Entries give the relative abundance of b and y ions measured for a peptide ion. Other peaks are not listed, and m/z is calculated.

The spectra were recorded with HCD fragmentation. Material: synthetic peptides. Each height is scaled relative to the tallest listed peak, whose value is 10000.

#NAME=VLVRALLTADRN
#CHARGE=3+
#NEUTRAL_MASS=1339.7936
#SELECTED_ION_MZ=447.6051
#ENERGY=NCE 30
Ion m/z  Int.  Ion
213.160  1200  b(2)
270.187  300  b(5)++
288.640  600  y(5)++
289.162  1400  y(2)
404.189  1600  y(3)
468.329  300  b(4)
475.226  4099  y(4)
515.294  600  y(9)++
539.366  1100  b(5)
564.828  10000  y(10)++
576.274  6001  y(5)
621.370  6201  y(11)++
652.450  4199  b(6)
689.358  1200  y(6)
765.535  2000  b(7)
873.479  300  y(8)

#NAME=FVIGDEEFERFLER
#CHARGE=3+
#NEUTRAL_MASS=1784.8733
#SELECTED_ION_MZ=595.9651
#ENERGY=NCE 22
Ion m/z  Int.  Ion
247.144  2300  b(2)
360.228  200  b(3)
627.809  200  y(9)++
685.325  300  y(10)++
713.833  3000  y(11)++
770.376  10000  y(12)++
819.910  400  y(13)++

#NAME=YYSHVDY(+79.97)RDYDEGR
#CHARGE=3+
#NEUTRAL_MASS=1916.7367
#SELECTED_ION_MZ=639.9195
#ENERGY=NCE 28
Ion m/z  Int.  Ion
175.119  400  y(1)
232.140  1100  y(2)
327.134  1100  b(2)
361.183  2000  y(3)
414.166  300  b(3)
577.219  7202  y(8)++
634.733  1700  y(9)++
640.243  7798  b(9)++
650.293  300  b(5)
684.267  3899  y(10)++
752.796  2600  y(11)++
765.320  2400  b(6)
779.288  1000  b(11)++
796.312  10000  y(12)++
843.809  300  b(12)++
877.844  2200  y(13)++

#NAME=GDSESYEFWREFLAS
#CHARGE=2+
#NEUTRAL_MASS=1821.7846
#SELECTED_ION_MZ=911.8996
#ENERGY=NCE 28
Ion m/z  Int.  Ion
106.050  1000  y(1)
173.056  1000  b(2)
177.087  3000  y(2)
260.088  2600  b(3)
290.171  1899  y(3)
389.130  1300  b(4)
476.162  1899  b(5)
629.262  1200  b(10)++
639.226  1801  b(6)
693.784  5400  b(11)++
722.383  5898  y(6)
767.318  3501  b(12)++
768.268  1400  b(7)
823.860  3201  b(13)++
908.462  7402  y(7)
915.337  1600  b(8)
1055.531  10000  y(8)
1184.573  7300  y(9)
1257.517  2600  b(10)
1347.637  3999  y(10)
1386.560  3701  b(11)
1434.669  4199  y(11)
1533.628  5498  b(12)
1646.712  1801  b(13)

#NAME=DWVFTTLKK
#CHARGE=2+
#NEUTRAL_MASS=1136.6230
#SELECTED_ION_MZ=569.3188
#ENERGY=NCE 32
Ion m/z  Int.  Ion
147.113  600  y(1)
275.208  1300  y(2)
302.114  10000  b(2)
388.292  500  y(3)
401.182  1300  b(3)
418.766  400  y(7)++
489.340  800  y(4)
511.805  400  y(8)++
590.387  2200  y(5)
737.456  8198  y(6)
836.524  6899  y(7)

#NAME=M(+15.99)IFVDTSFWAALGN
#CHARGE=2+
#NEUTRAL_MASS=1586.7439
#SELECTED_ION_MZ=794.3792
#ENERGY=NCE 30
Ion m/z  Int.  Ion
261.127  10000  b(2)
374.203  4700  y(4)
408.195  7500  b(3)
445.241  2000  y(5)
507.264  3000  b(4)
622.291  2000  b(5)
631.320  1100  y(6)
723.338  2500  b(6)
810.370  2200  b(7)
957.439  6299  b(8)
1143.518  1400  b(9)
1214.555  3601  b(10)

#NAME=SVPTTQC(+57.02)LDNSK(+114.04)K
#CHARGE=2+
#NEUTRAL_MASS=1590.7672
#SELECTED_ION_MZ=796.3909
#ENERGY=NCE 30
Ion m/z  Int.  Ion
147.113  200  y(1)
187.108  300  b(2)
389.251  200  y(2)
476.283  300  y(3)
590.326  500  y(4)
604.290  300  y(9)++
654.814  400  y(10)++
703.341  10000  y(11)++
705.353  600  y(5)
818.437  500  y(6)
978.467  1100  y(7)
1106.526  500  y(8)
1207.574  800  y(9)
1308.621  400  y(10)
1405.674  700  y(11)

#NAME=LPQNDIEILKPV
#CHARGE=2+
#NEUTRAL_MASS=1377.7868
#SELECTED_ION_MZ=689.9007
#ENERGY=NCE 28
Ion m/z  Int.  Ion
211.144  300  b(2)
215.139  10000  y(2)
339.203  200  b(3)
343.234  1300  y(3)
453.246  200  b(4)
456.318  300  y(4)
568.273  1100  b(5)
569.402  200  y(5)
584.832  100  y(10)++
631.361  400  b(11)++
633.359  2900  y(11)++
681.357  600  b(6)
698.445  200  y(6)
810.399  2000  b(7)
923.483  2700  b(8)
926.556  100  y(8)
1036.567  1801  b(9)
1040.599  300  y(9)
1164.662  1200  b(10)
1168.657  400  y(10)

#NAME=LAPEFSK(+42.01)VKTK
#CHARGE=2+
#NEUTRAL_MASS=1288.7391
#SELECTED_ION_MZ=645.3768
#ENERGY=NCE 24
Ion m/z  Int.  Ion
185.128  200  b(2)
248.160  100  y(2)
553.316  10000  y(9)++
588.835  600  y(10)++
732.461  200  y(6)
879.530  300  y(7)
1008.572  100  y(8)
1105.625  600  y(9)

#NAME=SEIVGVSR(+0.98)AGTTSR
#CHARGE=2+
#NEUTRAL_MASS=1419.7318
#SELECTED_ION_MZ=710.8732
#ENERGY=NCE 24
Ion m/z  Int.  Ion
175.119  300  y(1)
217.082  3601  b(2)
262.151  700  y(2)
330.166  9399  b(3)
363.199  1100  y(3)
429.234  4299  b(4)
464.246  1000  y(4)
468.249  1100  y(9)++
486.256  2800  b(5)
496.760  400  y(10)++
521.268  3701  y(5)
546.294  4099  y(11)++
585.324  4500  b(6)
592.305  4099  y(6)
602.836  2700  y(12)++
672.356  1000  b(7)
749.390  1700  y(7)
829.441  500  b(8)
836.422  8999  y(8)
900.479  700  b(9)
935.490  1700  y(9)
957.500  300  b(10)
992.512  10000  y(10)
1058.548  200  b(11)
1091.580  2800  y(11)
1204.664  400  y(12)

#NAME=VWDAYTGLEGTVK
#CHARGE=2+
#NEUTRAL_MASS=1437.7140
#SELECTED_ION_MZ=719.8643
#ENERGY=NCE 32
Ion m/z  Int.  Ion
286.155  3750  b(2)
401.182  3750  b(3)
404.250  2500  y(4)
533.293  2500  y(5)
703.398  3750  y(7)
804.446  6250  y(8)
967.509  5000  y(9)
1038.547  3750  y(10)
1153.573  10000  y(11)

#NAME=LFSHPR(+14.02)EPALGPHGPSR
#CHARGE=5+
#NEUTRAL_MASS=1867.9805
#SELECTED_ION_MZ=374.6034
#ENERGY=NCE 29
Ion m/z  Int.  Ion
175.119  1000  y(1)
180.106  300  y(3)++
208.616  100  y(4)++
261.160  100  b(2)
262.151  500  y(2)
277.146  2300  y(5)++
325.672  1899  y(6)++
354.183  2000  y(7)++
359.204  1899  y(3)
410.725  1300  y(8)++
416.225  8301  y(4)
441.235  100  b(7)++
446.243  500  y(9)++
462.253  10000  y(13)+++
485.261  800  b(13)+++
494.770  800  y(10)++
507.939  2000  y(14)+++
525.280  1000  b(9)++
536.950  2900  y(15)+++
553.284  2800  y(5)
582.303  100  b(5)
692.876  2400  y(13)++
707.358  1600  y(7)
761.405  200  y(14)++
820.442  400  y(8)
891.480  100  y(9)
988.532  300  y(10)

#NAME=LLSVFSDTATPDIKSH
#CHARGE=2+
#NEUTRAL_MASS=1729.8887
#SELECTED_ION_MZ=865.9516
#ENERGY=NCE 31
Ion m/z  Int.  Ion
156.077  7100  y(1)
227.175  6299  b(2)
243.109  2800  y(2)
314.207  6699  b(3)
371.204  4500  y(3)
413.276  900  b(4)
484.288  3000  y(4)
560.344  300  b(5)
586.283  400  y(11)++
599.315  900  y(5)
659.817  1300  y(12)++
696.367  10000  y(6)
709.352  700  y(13)++
752.868  1600  y(14)++
797.415  3701  y(7)
868.452  2400  y(8)
969.500  3201  y(9)
1084.527  2500  y(10)
1171.559  5801  y(11)
1318.627  5801  y(12)
1417.696  800  y(13)
1504.728  1100  y(14)